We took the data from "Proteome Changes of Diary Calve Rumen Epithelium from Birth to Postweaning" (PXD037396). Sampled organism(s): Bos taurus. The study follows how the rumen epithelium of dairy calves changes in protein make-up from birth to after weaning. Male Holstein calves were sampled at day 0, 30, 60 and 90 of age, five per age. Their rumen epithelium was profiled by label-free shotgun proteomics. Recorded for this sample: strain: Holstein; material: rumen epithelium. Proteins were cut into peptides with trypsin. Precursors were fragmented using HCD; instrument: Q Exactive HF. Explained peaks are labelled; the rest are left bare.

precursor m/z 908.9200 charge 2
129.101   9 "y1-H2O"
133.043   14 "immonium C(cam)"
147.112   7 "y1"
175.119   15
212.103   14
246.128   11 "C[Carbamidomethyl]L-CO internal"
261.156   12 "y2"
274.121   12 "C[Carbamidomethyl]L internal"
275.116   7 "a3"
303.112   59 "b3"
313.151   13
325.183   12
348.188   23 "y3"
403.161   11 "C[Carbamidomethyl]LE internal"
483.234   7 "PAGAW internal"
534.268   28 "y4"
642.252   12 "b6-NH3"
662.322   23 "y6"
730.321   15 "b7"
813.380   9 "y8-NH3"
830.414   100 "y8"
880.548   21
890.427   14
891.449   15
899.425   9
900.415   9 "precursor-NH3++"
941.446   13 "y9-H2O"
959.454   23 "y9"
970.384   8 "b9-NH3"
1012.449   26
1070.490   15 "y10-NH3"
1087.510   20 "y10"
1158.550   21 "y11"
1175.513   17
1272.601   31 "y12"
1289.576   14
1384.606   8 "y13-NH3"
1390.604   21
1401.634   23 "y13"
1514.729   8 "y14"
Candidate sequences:
1. AAC[Carbamidomethyl]LENAQEPAGAWSNK (prob. 99%)
Molecular formula: C76H117N23O27S
Intensity explained: 74%
Cleavages seen: 12 of 16
From protein: Vigilin (HDLBP, A0A3Q1NND0)